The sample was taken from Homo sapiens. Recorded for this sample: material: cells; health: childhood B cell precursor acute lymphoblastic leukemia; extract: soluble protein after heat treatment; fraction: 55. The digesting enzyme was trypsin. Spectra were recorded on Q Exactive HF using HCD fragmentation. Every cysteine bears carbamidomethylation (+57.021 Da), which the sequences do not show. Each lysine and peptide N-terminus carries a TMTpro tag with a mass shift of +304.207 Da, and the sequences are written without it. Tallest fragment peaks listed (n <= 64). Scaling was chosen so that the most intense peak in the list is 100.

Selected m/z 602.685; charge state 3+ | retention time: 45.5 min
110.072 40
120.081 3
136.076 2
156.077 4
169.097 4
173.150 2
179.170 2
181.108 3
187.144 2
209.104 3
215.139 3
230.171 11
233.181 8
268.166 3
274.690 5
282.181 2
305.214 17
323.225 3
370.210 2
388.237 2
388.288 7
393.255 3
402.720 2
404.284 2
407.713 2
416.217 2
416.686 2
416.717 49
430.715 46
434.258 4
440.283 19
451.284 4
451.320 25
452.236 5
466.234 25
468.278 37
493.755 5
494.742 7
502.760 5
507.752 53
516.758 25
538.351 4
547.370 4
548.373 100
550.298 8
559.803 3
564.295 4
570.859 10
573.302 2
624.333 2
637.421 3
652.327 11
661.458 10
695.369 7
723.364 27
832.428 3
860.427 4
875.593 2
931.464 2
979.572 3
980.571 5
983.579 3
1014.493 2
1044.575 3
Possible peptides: {"EW(diox)AHATIIPK": "90%"}
Cleavages seen: 9 of 9
From protein: Serine/threonine-protein phosphatase 2A 65 kDa regulatory subunit A alpha isoform (PPP2R1A, P30153)
Protein's organism: Homo sapiens
Neutral mass: 1805.033 Da
Residues the ladder does not order: none
What each peak is: y(1) = 451.320, y(2) = 548.373, y(2)²⁺ = 274.690, y(3) = 661.458, y(5) = 875.593, b(1) = 434.258, b(2) = 652.327, b(3) = 723.364, b(4) = 860.427, b(4)²⁺ = 430.715, b(5) = 931.464, b(5)²⁺ = 466.234, b(6)²⁺ = 516.758, b(7)²⁺ = 573.302, b(6)-H2O = 1014.493, b(6)-H2O²⁺ = 507.752, b(7)-H2O²⁺ = 564.295, a(2) = 624.333, a(3) = 695.369, a(4) = 832.428, internal AH-CO = 181.108, internal TI-CO = 187.144, internal AH = 209.104, internal TI = 215.139, imm(H) = 110.072, tag ion = 305.214